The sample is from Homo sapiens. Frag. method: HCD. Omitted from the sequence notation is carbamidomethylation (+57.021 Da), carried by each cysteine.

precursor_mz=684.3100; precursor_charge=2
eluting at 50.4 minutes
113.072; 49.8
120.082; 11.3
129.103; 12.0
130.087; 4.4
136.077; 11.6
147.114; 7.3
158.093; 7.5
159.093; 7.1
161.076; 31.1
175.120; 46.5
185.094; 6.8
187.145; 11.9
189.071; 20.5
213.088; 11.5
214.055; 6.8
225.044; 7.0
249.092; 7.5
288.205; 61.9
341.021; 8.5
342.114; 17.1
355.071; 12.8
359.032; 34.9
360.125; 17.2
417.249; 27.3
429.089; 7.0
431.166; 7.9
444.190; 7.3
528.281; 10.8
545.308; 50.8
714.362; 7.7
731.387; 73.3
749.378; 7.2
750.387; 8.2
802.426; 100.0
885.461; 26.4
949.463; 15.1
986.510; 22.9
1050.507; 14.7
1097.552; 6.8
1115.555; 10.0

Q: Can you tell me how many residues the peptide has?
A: Residues: 11.

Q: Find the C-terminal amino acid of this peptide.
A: That is arginine (R).

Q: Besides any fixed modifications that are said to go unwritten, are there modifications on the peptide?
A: Yes - oxidation on M5.

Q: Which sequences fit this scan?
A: GMETM[Oxidation]AWQEIR (0.99)

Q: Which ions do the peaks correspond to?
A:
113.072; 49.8 [?]
120.082; 11.3 [?]
129.103; 12.0 [?]
130.087; 4.4 [?]
136.077; 11.6 [?]
147.114; 7.3 [?]
158.093; 7.5 [y1-NH3]
159.093; 7.1 [Imm-W]
161.076; 31.1 [a2]
175.120; 46.5 [y1]
185.094; 6.8 [?]
187.145; 11.9 [?]
189.071; 20.5 [b2]
213.088; 11.5 [?]
214.055; 6.8 [?]
225.044; 7.0 [?]
249.092; 7.5 [int(TM[Oxidation])]
288.205; 61.9 [y2]
341.021; 8.5 [?]
342.114; 17.1 [?]
355.071; 12.8 [?]
359.032; 34.9 [?]
360.125; 17.2 [?]
417.249; 27.3 [y3]
429.089; 7.0 [?]
431.166; 7.9 [?]
444.190; 7.3 [int(WQE)]
528.281; 10.8 [y4-NH3]
545.308; 50.8 [y4]
714.362; 7.7 [y5-NH3]
731.387; 73.3 [y5]
749.378; 7.2 [?]
750.387; 8.2 [?]
802.426; 100.0 [y6]
885.461; 26.4 [y7-CH4SO]
949.463; 15.1 [y7]
986.510; 22.9 [y8-CH4SO]
1050.507; 14.7 [y8]
1097.552; 6.8 [?]
1115.555; 10.0 [y9-CH4SO]